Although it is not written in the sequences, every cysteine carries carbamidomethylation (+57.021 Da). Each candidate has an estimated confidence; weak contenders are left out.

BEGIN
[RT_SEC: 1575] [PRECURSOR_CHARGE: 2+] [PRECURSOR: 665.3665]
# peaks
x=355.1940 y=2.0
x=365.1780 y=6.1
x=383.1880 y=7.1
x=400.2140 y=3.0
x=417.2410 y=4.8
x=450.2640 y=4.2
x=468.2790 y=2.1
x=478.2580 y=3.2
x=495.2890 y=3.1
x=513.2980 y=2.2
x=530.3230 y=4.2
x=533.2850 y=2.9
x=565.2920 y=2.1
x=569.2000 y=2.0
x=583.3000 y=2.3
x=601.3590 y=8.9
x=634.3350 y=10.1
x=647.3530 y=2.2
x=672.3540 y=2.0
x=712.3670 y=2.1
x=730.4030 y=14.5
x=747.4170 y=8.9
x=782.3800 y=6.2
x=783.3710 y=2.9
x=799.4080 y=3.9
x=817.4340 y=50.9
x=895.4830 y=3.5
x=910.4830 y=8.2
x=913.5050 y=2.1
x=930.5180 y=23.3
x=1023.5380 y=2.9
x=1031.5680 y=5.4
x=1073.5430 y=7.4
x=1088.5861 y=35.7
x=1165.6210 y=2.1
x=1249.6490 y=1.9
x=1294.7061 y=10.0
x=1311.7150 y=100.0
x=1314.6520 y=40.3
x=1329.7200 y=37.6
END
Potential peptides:
- QIGTISEAIQAAK: confident, 99%
PTMs: none | Monoisotopic mass: 1328.7300 Da | Error: -8.7 ppm | Backbone bonds with an ion: 8 of 12 | Protein: Enolase (PDIGIT_LOCUS14994, A0A9W4XRQ3) | Location: 350-362 | Measured neutral mass: 1328.718 Da | Cleavage: one end was not made by the enzyme
Peaks accounted for:
817.43: y(8)
1329.72: parent
1088.59: y(11)
930.52: y(9)
730.40: y(7)
601.36: y(6)
383.19: b(4)-17
1031.57: y(10)
417.24: y(4)
530.32: y(5)
895.48: b(9)-18
495.29: b(5)-18
400.21: b(4)
783.37: b(8)-17
1023.54: b(10)-18
583.30: b(6)-17
513.30: b(5)
1165.62: b(12)-18

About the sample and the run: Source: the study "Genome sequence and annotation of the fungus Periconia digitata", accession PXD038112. This sample is of Periconia digitata origin. Experimental condition: strain: Y3 (CNCM I-4278); material: mycelium. Digest: trypsin. Data were collected on timsTOF Pro.